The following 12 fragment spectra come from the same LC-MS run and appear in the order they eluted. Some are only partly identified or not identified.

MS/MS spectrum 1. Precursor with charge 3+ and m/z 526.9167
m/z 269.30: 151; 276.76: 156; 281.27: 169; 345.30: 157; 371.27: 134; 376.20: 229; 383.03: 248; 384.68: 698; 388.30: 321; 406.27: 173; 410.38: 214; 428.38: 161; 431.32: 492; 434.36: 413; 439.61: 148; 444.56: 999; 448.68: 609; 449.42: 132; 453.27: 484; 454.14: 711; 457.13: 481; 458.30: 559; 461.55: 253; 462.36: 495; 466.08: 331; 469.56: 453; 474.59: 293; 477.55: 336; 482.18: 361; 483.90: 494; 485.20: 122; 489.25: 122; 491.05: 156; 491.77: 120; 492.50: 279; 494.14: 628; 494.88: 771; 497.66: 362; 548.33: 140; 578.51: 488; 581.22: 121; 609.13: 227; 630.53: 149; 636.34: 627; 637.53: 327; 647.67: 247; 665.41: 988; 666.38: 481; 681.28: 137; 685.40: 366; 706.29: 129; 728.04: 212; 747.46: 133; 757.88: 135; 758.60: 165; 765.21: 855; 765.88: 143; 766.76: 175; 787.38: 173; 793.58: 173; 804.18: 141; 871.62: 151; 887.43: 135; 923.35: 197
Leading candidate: unidentified

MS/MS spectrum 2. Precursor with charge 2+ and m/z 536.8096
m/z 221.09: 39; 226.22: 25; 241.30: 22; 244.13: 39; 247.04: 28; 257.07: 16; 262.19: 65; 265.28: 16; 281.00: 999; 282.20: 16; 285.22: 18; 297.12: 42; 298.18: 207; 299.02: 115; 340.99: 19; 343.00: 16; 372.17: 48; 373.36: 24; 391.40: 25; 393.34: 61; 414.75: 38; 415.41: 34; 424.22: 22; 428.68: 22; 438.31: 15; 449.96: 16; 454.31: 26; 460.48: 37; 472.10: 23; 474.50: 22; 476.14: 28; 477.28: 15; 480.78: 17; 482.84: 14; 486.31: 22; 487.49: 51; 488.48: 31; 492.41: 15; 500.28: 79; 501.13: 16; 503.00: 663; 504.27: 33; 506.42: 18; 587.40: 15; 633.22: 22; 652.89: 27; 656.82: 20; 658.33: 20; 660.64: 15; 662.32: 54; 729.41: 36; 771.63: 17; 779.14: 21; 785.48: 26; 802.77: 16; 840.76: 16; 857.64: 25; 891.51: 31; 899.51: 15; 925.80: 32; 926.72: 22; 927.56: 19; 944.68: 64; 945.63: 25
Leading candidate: KSQAAVAQAAK 0.90
Modified residues: none
Explained intensity: 6%
Protein's organism: Bos taurus
Order not fixed by the main ion series: V6-K11
Peak labels: 415.41: b4, 486.31: b5, 729.41: y8, 857.64: y9, 944.68: y10, 945.63: y10 13C

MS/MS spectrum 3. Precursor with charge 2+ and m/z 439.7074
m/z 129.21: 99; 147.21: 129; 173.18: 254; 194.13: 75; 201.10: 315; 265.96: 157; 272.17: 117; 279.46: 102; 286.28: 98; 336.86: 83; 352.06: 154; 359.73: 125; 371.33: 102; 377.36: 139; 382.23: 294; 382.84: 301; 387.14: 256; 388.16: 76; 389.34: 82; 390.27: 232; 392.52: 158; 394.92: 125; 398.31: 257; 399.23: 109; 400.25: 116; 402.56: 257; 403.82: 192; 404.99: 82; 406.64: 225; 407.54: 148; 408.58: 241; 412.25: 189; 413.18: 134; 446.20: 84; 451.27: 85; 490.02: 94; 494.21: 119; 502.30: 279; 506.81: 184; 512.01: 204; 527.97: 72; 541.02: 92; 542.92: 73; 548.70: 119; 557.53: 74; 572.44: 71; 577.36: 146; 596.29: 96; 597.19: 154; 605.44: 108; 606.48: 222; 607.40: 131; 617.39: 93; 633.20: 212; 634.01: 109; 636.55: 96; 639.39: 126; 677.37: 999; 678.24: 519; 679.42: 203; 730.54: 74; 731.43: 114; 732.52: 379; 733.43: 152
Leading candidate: DRDDMVK 0.85
Modified residues: none
Explained intensity: 18%
Protein's organism: Bos taurus
Order not fixed by the main ion series: D1-R2
Peak labels: 129.21: y1-H2O, 147.21: y1, 272.17: b2, 377.36: y3, 387.14: b3, 388.16: b3 13C, 502.30: b4, 633.20: b5, 634.01: b5 13C, 732.52: b6, 733.43: b6 13C

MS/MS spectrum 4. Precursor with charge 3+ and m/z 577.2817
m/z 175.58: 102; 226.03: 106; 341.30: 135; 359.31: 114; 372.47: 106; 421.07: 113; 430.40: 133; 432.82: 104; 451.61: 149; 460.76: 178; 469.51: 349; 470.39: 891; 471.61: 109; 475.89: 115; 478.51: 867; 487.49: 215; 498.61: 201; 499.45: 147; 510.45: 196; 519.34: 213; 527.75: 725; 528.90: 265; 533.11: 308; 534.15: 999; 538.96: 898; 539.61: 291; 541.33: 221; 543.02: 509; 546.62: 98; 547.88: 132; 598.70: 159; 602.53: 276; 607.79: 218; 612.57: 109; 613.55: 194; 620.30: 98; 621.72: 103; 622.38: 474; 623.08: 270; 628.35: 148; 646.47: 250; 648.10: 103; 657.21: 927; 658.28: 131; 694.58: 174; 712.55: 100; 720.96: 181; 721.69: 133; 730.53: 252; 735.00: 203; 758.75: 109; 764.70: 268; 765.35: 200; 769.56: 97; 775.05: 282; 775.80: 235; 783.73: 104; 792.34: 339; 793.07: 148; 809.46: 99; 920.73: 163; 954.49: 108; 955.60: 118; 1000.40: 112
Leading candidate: DSSKVEEPQKDQPDK 0.99
Modified residues: none
Explained intensity: 34%
Protein's organism: Bos taurus
Order not fixed by the main ion series: D1-S2, V5-E6, P8-Q9
Peak labels: 359.31: y3, 469.51: y8-H2O^2+ or y4-H2O, 478.51: y8^2+, 487.49: y4, 543.02: y9^2+, 602.53: y5, 622.38: b11^2+, 646.47: b6, 657.21: y11^2+, 720.96: y12^2+, 730.53: y6, 735.00: b13^2+, 764.70: y13^2+, 792.34: b14^2+, 955.60: y8

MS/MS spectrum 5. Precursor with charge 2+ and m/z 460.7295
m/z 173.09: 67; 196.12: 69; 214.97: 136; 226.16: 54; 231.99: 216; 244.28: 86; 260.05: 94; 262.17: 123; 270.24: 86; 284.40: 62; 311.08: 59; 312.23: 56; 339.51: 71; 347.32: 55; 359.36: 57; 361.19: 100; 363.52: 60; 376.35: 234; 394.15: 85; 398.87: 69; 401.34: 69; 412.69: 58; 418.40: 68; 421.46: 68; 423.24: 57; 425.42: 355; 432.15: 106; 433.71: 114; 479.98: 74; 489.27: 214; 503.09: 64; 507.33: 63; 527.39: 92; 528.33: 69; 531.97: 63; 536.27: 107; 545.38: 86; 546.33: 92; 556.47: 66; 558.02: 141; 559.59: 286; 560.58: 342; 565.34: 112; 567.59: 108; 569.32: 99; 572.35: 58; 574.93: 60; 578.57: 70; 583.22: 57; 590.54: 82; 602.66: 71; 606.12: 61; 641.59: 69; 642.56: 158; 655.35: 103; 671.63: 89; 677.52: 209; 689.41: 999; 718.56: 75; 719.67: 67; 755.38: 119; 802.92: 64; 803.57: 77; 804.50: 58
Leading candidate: AC[Carbamidomethyl]EAITAGK 0.90
Modified residues: carbamidomethylation on C2
Explained intensity: 37%
Protein's organism: Bos taurus
Order not fixed by the main ion series: T6-K9
Peak labels: 231.99: b2, 361.19: b3, 376.35: y4, 425.42: y8^2+, 432.15: b4, 489.27: y5, 527.39: b5-H2O, 545.38: b5, 560.58: y6, 689.41: y7

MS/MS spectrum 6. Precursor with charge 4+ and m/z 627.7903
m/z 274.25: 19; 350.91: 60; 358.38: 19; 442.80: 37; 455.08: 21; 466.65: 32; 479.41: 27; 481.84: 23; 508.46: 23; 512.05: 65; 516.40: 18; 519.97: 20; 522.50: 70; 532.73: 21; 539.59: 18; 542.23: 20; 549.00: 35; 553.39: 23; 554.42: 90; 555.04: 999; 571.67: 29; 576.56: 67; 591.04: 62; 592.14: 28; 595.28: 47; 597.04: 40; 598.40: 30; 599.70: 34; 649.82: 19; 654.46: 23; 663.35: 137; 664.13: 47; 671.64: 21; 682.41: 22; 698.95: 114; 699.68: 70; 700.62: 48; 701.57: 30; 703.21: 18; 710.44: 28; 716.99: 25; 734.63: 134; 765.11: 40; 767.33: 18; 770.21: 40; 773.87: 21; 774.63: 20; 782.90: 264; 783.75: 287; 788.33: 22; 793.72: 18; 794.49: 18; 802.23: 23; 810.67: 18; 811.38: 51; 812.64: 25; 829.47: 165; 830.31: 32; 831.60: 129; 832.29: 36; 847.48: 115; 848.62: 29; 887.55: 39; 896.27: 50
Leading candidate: ESDKEEEPPAASSHGQEWRPGGK 0.99
Modified residues: none
Explained intensity: 51%
Protein's organism: Bos taurus
Order not fixed by the main ion series: E1-E7, S12-Q16, E17-K23
Peak labels: 555.04: y16^3+, 663.35: y12^2+, 698.95: y13^2+, 734.63: y14^2+, 782.90: y15^2+, 829.47: y7, 830.31: y7 13C, 831.60: y16^2+ or b16-H2O^2+, 847.48: b7, 848.62: b7 13C

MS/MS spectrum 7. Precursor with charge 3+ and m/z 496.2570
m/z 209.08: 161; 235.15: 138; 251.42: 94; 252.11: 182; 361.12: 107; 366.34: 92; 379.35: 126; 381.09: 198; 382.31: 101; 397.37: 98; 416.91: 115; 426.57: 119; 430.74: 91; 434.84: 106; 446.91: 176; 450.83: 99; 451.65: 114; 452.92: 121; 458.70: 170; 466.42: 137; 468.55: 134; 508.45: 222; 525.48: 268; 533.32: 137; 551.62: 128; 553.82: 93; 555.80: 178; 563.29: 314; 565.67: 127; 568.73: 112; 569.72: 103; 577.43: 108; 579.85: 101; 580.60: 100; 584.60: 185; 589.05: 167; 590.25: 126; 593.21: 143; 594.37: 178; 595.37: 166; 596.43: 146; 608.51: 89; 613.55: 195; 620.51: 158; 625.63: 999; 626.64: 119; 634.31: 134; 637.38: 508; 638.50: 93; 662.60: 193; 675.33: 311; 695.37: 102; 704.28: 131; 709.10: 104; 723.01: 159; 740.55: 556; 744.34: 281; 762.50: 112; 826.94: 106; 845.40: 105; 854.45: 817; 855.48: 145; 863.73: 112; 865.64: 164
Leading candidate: not identified

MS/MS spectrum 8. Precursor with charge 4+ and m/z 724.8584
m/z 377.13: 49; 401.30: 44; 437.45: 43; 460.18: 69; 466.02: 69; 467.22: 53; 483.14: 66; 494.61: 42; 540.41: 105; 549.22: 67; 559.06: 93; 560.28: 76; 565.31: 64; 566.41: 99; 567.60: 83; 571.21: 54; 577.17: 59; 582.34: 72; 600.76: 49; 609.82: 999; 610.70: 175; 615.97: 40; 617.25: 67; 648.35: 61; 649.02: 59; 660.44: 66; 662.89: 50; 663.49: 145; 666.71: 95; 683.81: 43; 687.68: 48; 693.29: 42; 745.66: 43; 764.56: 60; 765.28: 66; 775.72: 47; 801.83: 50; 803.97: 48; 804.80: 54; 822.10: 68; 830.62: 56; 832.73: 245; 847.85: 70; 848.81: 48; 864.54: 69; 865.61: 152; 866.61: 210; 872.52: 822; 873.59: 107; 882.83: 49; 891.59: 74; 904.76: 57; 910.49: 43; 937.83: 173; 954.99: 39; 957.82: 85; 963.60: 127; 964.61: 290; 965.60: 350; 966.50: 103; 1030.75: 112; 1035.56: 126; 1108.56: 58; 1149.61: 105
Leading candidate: RPIEAPSC[Carbamidomethyl]SVSVSHVGPIADSSPASSSSK 0.85
Modified residues: carbamidomethylation on C8
Explained intensity: 11%
Protein's organism: Bos taurus
Order not fixed by the main ion series: R1-G16, P17-I18, A19-D20, A24-K29
Peak labels: 566.41: y6, 663.49: y7, 832.73: b16^2+, 937.83: b18^2+, 1030.75: b20^2+

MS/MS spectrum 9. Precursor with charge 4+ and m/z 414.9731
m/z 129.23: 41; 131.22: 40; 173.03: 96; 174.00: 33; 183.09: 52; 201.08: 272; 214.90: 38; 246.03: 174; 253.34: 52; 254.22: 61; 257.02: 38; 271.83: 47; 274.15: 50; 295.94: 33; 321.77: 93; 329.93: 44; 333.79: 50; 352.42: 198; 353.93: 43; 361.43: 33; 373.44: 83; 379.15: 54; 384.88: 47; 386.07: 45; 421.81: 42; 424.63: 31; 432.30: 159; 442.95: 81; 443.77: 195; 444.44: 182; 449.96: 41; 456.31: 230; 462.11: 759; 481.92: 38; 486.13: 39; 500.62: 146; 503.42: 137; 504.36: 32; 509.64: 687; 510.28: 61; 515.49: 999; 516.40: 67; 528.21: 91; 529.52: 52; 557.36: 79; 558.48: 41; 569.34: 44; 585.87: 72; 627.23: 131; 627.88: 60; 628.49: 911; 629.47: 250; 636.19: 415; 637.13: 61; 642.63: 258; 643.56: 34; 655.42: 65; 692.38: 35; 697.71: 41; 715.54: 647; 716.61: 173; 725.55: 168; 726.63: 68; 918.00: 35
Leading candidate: IC[Carbamidomethyl]LTDHFKPLWAR 0.90
Modified residues: carbamidomethylation on C2
Explained intensity: 38%
Protein's organism: Bos taurus
Order not fixed by the main ion series: T4-D5, H6-F7, P9-L10, W11-R13
Peak labels: 246.03: y2 or a2, 274.15: b2, 321.77: y5^2+, 352.42: y8^3+, 432.30: y3, 444.44: b7^2+, 462.11: y11^3+, 515.49: y12^3+, 528.21: y8^2+ or y4-NH3, 627.23: y10-H2O^2+ or y10-NH3^2+, 636.19: y10^2+, 642.63: y5, 643.56: y5 13C

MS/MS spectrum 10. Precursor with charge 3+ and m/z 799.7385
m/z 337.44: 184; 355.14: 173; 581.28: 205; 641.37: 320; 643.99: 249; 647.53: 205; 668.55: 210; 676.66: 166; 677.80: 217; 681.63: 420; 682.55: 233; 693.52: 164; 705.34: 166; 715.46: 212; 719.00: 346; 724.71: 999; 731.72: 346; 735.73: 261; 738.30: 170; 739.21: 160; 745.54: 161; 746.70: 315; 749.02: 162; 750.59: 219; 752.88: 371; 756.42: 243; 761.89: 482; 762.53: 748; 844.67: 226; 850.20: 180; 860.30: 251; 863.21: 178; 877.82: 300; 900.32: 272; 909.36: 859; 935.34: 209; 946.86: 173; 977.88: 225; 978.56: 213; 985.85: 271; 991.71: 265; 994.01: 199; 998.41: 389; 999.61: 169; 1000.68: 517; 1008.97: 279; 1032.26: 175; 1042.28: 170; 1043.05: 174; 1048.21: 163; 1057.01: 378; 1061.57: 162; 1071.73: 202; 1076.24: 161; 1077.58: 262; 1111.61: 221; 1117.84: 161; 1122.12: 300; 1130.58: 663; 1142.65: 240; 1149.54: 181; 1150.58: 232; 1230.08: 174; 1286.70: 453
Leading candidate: no reliable match

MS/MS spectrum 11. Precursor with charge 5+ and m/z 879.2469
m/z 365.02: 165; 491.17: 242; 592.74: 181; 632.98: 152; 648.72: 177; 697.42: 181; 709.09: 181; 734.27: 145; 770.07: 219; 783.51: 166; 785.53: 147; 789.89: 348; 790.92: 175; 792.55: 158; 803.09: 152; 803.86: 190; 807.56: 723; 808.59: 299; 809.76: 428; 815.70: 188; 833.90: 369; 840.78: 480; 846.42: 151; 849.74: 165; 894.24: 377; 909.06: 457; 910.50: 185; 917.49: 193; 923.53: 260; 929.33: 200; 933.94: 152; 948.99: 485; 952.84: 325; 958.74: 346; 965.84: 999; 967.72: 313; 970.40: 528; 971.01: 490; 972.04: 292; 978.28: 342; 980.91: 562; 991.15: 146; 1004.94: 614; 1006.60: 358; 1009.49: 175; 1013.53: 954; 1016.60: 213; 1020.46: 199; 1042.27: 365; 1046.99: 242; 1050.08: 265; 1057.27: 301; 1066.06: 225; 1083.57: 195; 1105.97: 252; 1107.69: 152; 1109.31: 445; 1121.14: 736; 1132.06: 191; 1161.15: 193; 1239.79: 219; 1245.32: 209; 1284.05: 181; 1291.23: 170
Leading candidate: unassigned

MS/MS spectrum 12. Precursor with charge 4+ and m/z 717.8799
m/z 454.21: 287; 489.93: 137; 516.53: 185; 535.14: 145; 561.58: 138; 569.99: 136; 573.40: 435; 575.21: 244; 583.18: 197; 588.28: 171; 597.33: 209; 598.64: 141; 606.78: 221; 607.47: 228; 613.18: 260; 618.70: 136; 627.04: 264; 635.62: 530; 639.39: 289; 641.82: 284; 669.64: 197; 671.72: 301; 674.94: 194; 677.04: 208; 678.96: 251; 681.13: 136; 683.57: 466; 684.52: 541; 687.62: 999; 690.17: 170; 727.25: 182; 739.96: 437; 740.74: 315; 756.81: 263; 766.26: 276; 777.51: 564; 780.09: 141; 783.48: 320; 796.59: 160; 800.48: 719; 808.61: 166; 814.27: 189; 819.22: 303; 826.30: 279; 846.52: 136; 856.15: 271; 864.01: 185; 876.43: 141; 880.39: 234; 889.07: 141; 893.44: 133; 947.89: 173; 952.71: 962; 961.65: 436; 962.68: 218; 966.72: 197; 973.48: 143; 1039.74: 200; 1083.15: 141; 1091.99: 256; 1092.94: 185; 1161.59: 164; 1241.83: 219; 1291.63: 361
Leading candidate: LGDPAEYAHLVQAIIENSFLNGEVIR 0.99
Modified residues: none
Explained intensity: 35%
Protein's organism: Bos taurus
Order not fixed by the main ion series: L1-A5, Y7-A13, E16-S18, I25-R26
Peak labels: 454.21: b5, 516.53: y4, 573.40: y5, 583.18: b6, 683.57: b13^2+, 687.62: y6, 739.96: b14^2+, 796.59: b15^2+, 800.48: y7, 952.71: b18-H2O^2+, 961.65: b18^2+, 1091.99: b20^2+, 1241.83: b23^2+, 1291.63: b24^2+

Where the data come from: organism=Bos taurus. The sample: material: brain cortex; health: healthy; treatment: adult (7-12 years). The protease here was trypsin. Precursors were fragmented using CID; instrument: LTQ Orbitrap. The fragment scans are low resolution (about ±0.5 m/z).